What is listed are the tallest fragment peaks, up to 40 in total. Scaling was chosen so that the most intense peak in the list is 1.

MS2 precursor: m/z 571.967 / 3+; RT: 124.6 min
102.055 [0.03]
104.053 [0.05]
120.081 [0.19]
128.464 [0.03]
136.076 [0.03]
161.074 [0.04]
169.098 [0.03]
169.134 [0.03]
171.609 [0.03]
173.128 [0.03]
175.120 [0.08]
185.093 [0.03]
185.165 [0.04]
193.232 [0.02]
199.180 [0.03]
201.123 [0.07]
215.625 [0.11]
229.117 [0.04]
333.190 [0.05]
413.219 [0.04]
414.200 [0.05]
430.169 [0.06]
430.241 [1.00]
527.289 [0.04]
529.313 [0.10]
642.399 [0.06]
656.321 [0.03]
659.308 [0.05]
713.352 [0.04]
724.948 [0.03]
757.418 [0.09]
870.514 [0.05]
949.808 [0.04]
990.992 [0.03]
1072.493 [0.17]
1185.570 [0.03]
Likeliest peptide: AGN(+0.98)GLLEGMLDLVPSAR
Confidence: 0.90
Competing matches: n/a
Modifications: deamidation on N3; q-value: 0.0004; Order taken from the database: A1-L5, S15-A16
Peak assignments:
m/z 102.06: E immonium
m/z 104.05: M immonium
m/z 175.12: y1
m/z 185.09: int. PS
m/z 201.12: int. LD-28
m/z 215.63: y4^2+
m/z 229.12: int. LD
m/z 333.19: y3
m/z 413.22: y4-17
m/z 414.20: b5
m/z 430.24: y4
m/z 527.29: b6
m/z 529.31: y5
m/z 642.40: y6
m/z 656.32: b7
m/z 713.35: b8
m/z 757.42: y7
m/z 870.51: y8
m/z 1072.49: b11
m/z 1185.57: b12

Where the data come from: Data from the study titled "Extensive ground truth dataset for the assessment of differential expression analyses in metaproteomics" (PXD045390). Protease used: trypsin. Mass spectrometer Orbitrap Exploris 480, fragmentation HCD.